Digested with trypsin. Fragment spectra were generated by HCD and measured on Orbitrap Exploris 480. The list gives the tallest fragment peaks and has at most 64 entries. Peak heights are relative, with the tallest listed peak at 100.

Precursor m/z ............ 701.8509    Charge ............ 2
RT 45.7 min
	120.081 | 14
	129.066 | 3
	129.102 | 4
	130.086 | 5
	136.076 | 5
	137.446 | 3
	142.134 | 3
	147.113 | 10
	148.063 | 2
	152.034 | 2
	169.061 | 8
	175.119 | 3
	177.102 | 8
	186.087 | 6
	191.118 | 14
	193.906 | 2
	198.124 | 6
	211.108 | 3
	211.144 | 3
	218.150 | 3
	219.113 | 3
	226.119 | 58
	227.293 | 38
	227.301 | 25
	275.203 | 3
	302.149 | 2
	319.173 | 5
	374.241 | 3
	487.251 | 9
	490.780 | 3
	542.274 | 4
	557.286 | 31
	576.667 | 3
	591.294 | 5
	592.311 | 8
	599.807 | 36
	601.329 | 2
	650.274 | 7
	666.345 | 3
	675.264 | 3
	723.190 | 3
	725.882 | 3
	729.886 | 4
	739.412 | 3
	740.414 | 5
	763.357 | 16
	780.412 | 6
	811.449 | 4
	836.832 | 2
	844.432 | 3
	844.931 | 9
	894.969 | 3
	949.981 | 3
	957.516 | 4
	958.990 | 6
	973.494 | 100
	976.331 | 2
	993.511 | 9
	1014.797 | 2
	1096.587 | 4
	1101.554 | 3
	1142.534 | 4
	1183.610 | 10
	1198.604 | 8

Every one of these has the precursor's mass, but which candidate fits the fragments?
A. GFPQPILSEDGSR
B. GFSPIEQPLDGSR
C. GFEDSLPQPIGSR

Candidate A, GFPQPILSEDGSR. Matches among the b and y ions: 10 for A, 4 for B and 4 for C.

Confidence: confident
Assigned peaks:
120.081 immonium F
175.119 y(1)
177.102 a(2)
302.149 b(3)
319.173 y(3)
487.251 y(9)(2+)
542.274 y(10)-H2O(2+)
591.294 y(11)-NH3(2+)
599.807 y(11)(2+)
650.274 y(6)
763.357 y(7)
973.494 y(9)
1101.554 y(10)
1198.604 y(11)